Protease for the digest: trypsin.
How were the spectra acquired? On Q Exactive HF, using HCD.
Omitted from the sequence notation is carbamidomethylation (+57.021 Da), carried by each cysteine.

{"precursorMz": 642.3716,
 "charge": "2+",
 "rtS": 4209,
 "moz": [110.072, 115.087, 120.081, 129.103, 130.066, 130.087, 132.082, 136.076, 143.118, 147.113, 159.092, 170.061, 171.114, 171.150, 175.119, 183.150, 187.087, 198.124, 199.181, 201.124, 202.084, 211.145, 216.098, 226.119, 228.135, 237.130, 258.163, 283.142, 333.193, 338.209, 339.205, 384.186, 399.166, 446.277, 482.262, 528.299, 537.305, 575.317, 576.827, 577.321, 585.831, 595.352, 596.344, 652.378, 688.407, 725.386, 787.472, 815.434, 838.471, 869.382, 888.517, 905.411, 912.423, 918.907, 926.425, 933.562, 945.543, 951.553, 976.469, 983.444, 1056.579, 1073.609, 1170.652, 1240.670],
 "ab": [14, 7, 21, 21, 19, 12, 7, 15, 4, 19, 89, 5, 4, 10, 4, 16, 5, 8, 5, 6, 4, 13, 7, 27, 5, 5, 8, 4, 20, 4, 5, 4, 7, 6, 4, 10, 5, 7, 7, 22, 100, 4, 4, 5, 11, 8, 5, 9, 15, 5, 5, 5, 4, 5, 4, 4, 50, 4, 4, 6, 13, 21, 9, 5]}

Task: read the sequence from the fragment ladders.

A precursor at m/z 642.3716 with charge 2+ means a neutral mass of 1282.729 Da.

Beginning at water plus a proton (19.018), read the y ions from the C-terminus:
y1 147.113: +128.095 = K
y2 333.193: +186.080 = W
y3 446.277: +113.084 = L/I
y4 575.317: +129.040 = E
y5 688.407: +113.090 = L/I
y6 787.472: +99.065 = V
y7 888.517: +101.045 = T
y8 945.543: +57.026 = G
y9 1073.609: +128.066 = Q
y10 1170.652: +97.043 = P
Going from the last y ion to the whole peptide (MH+): 113.08 = L/I

b series read N-terminus first; origin at a proton (1.007):
b2 211.145: +210.138 = a gap (could be L/I + P, in either order)
b3 339.205: +128.060 = Q
b? 596.344: +257.139 = a gap (could be E + K, or R + T, in either order)
b? 838.471: +242.127 = a gap (could be E + L/I, or K + N, in either order)
b? 951.553: +113.082 = L/I
Step from the final b ion to the whole peptide (MH+ - H2O): 314.17 = a gap (could be K + W, in either order)

We match the spectrum to IPQGTVLEIWK, calculated mass 1282.729 Da. The ladders do not distinguish L from I.

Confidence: very strong, 99%
Ions assigned: 147.113 y1, 333.193 y2, 446.277 y3, 575.317 y4, 688.407 y5, 787.472 y6, 888.517 y7, 945.543 y8, 1073.609 y9, 537.305 y9^2, 1170.652 y10, 585.831 y10^2, 211.145 b2, 339.205 b3, 596.344 b6, 838.471 b8, 951.553 b9, 129.103 y1-18, 130.087 y1-17, 1056.579 y9-17, 528.299 y9-18^2, 576.827 y10-18^2, 577.321 y10-17^2, 183.150 a2, 198.124 internal PQ-28, 201.124 internal TV, 226.119 internal PQ, 283.142 internal PQG, 384.186 internal PQGT, 159.092 imm. W